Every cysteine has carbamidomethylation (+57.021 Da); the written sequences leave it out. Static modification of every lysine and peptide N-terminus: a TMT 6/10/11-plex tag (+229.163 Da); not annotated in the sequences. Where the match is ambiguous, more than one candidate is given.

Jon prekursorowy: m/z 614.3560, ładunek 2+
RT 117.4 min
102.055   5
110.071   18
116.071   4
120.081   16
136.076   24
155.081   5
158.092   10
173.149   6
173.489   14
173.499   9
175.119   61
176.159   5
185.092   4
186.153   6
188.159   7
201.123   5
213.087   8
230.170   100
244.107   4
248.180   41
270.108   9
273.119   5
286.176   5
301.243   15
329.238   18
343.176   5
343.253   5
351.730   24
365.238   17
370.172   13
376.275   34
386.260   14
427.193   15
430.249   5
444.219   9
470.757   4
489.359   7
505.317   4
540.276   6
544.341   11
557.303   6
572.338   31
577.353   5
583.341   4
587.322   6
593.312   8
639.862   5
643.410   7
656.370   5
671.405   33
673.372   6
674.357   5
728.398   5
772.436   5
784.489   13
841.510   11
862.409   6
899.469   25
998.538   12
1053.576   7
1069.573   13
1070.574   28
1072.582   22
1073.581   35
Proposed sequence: VGWVLGPDR
Estimated probability: 99%
Runners-up: none found
Elemental formula: C54[13C]4H91N14[15N]O14 | Calculated mass: 1226.6974 Da | Share of listed intensity explained: 48% | Bonds covered: 7 of 8
Peak identities:
230.17,intact tag
175.12,y1
671.41,b4
572.34,b3
899.47,y8
329.24,b1
301.24,a1
427.19,y4-17
386.26,b2
784.49,b5
370.17,y3-17
544.34,a3
841.51,b6
158.09,y1-17
270.11,int GPD
444.22,y4
643.41,a4
557.30,y5
540.28,y5-17
656.37,y6
343.18,int GWV
273.12,y2-17

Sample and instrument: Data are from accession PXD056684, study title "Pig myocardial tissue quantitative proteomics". The sample originates from Sus scrofa domesticus. Recorded for this sample: strain: Large White; material: myocardial tissue. Protease for the digest: trypsin. Fragmentation was carried out by HCD, with Orbitrap Fusion as the instrument.